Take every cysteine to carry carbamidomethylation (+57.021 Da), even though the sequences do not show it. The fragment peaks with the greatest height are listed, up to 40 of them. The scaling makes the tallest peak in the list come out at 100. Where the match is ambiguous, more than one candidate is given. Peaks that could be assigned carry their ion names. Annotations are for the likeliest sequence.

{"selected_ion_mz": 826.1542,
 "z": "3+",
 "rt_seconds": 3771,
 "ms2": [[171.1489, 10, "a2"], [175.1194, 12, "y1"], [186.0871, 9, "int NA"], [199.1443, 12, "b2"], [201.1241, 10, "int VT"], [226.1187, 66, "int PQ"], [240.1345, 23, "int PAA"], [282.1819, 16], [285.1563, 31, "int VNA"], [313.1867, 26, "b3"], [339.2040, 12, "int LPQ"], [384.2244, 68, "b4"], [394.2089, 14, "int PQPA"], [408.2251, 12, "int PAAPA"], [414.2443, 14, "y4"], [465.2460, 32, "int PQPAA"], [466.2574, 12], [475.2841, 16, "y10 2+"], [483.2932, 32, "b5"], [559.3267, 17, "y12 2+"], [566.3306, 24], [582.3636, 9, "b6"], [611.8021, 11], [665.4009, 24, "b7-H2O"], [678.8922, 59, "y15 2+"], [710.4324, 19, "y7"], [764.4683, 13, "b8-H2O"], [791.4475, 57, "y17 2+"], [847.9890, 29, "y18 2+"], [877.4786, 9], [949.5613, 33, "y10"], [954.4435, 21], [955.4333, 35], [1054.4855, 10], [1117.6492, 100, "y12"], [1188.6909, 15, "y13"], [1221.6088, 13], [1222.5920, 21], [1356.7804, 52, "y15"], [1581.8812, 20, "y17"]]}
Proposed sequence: VVNAVVTVLPQPAAPAPAAPAKPAAR
How sure: 0.99
Precursor mass error: +3.3 ppm
Share of listed intensity explained: 83%
Bond coverage: 14 of 25
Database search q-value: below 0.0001
Organism: Myxococcus xanthus
Measured neutral mass: 2475.441 Da
Order not fixed by the main ion series: T7-V8, P10-Q11, P12-A13, P15-A16, P17-A19, P20-K22, P23-A25

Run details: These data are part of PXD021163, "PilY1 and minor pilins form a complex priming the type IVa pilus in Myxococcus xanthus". Sample source (organism): Myxococcus xanthus DK 1622. Experimental condition: strain: DK1622 derivative. Digestion of the proteins employed trypsin. Tandem mass spectra were obtained on Q Exactive.